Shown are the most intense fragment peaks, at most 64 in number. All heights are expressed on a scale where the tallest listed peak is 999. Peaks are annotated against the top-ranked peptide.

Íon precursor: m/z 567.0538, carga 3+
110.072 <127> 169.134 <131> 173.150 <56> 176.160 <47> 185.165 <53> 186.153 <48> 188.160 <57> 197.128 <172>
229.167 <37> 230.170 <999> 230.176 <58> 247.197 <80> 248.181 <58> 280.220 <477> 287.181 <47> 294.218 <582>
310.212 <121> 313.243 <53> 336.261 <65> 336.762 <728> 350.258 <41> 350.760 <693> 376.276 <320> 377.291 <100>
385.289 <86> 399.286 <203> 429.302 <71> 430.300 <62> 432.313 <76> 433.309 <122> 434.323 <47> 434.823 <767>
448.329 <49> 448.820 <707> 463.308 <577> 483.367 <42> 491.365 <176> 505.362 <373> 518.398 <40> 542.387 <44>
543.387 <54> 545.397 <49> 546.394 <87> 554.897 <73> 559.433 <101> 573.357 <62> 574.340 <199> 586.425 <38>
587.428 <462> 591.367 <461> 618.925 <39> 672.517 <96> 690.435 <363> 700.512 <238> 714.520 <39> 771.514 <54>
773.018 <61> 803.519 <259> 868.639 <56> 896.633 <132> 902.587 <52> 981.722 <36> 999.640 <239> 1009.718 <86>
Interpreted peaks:
376.276,y1 +K(tmt)
463.308,y2 +S
591.367,y3 +Q
690.435,y4 +V
803.519,y5 +L
902.587,y6 +V
999.640,y7 +P
587.428,b1 +(tmt)-K(tmt)
294.218,b1++
700.512,b2 +I
350.760,b2++
399.286,b3++ +P
896.633,b4 +V
448.820,b4++
1009.718,b5 +L
505.362,b5++
554.897,b6++ +V
618.925,b7++ +Q
573.357,y3-H2O
574.340,y3-NH3
287.181,y3-H2O++
559.433,a1
672.517,a2
868.639,a4
981.722,a5
169.134,internal PV-CO
197.128,internal PV
310.212,internal IPV
230.170,tag ion
Peptide matches:
1) (tmt)-K(tmt)IPVLVQSK(tmt)	0.99
Precursor mass error: +1.2 ppm | Intensity explained: 66% | Backbone bonds with an ion: 8 of 8 | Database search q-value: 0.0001 | Protein: GTP-binding protein 1 (GTPBP1, O00178) | Organism: Homo sapiens | Measured neutral mass: 1698.140 Da | Residues whose order the peaks leave open: none

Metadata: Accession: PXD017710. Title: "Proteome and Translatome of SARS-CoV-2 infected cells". Species: Homo sapiens. The sample: run type: fraction series; material: cells; fraction: 8. Digested with trypsin. The instrument in this experiment was Q Exactive HF; ions were fragmented by HCD.